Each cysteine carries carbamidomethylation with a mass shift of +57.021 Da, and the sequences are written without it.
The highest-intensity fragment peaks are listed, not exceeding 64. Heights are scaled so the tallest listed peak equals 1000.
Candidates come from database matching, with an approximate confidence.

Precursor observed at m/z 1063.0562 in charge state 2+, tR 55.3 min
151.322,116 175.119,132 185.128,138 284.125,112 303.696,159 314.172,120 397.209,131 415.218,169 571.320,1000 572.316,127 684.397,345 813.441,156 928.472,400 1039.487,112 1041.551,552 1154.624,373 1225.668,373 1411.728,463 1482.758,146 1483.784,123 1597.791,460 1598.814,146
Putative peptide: LAETLDAGEALLDELPAEVR
Confidence in the match: near certain
Mods: none; Calculated mass: 2124.0950 Da; Precursor error: +1.3 ppm; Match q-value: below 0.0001; Source protein: Histidine--tRNA ligase (hisS, A0A9R0NRP9); Measured neutral mass: 2124.098 Da; Residues the ladder does not order: L1-A2, G8-E9, P16-V19
Matched peaks: y1 at 175.12; y5 at 571.32; y6 at 684.40; y7 at 813.44; y8 at 928.47; y9 at 1041.55; y10 at 1154.62; y11 at 1225.67; y13 at 1411.73; y14 at 1482.76; y15 at 1597.79; b2 at 185.13; b3 at 314.17; b4 at 415.22; b4-18 at 397.21

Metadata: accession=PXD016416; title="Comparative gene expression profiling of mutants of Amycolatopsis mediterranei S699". Source species: Amycolatopsis mediterranei S699. Sample details: material: cells. Digestion: trypsin. Tandem mass spectra were obtained on Q Exactive.